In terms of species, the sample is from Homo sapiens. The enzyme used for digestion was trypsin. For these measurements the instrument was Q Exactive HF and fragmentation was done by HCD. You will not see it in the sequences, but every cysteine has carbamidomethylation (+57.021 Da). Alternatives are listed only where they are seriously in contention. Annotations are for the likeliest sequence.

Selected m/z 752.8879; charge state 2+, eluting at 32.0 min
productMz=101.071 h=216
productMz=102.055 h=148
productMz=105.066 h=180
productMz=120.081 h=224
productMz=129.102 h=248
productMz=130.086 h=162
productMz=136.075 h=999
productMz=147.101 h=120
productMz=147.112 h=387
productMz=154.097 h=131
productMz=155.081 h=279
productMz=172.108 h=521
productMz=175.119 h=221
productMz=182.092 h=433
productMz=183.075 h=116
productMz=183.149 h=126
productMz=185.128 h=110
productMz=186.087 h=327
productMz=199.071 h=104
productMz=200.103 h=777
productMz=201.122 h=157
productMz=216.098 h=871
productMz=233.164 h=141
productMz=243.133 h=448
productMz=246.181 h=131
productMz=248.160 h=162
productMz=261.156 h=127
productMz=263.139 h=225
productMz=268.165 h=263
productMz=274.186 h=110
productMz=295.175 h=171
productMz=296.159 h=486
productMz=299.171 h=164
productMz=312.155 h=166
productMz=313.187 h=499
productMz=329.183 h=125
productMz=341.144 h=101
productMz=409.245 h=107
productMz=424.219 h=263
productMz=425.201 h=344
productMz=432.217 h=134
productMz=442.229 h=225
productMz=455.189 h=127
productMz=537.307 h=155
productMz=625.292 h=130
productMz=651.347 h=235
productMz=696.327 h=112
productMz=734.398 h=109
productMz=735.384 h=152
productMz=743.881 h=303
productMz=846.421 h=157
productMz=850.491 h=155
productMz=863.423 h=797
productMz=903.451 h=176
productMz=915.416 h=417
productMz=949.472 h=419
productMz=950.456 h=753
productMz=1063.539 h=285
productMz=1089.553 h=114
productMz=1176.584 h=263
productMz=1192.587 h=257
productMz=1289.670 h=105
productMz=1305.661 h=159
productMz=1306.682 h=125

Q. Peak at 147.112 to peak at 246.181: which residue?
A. With a residue mass of 99.068, valine (V) matches the gap of 99.069.

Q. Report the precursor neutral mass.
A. With 1.00728 as the proton mass, (m/z − 1.00728) × 2 = 1503.761 Da.

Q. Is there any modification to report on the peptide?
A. No reportable modification.

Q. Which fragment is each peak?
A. 136.075 [immonium Y], 863.423 [y(7)], 200.103 [b(2)], 950.456 [y(8)], 172.108 [a(2)], 313.187 [b(3)], 296.159 [b(3)-NH3], 243.133 [int. IE], 182.092 [b(2)-H2O], 147.112 [y(1)], 425.201 [b(4)-NH3], 743.881 [precursor-H2O++], 1063.539 [y(9)], 424.219 [b(4)-H2O], 1192.587 [y(10)], 129.102 [y(1)-H2O], 651.347 [y(5)], 263.139 [int. YV], 442.229 [b(4)], 101.071 [a(1)], 295.175 [b(3)-H2O], 130.086 [y(1)-NH3], 1305.661 [y(11)], 201.122 [int. LS], 537.307 [y(4)], 102.055 [immonium E], 432.217 [y(7)++], 246.181 [y(2)], 455.189 [int. PDNQ], 183.075 [b(2)-NH3], 185.128 [int. AI], 409.245 [y(3)]

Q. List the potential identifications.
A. QAIELSPDNQYVK (99%)

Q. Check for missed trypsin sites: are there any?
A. None present.

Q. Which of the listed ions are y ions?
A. y1, y2, y3, y4, y5, y7, y8, y9, y10 and y11.

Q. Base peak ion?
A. The ion observed at m/z 136.075 is immonium Y. It represents the immonium ion of tyrosine.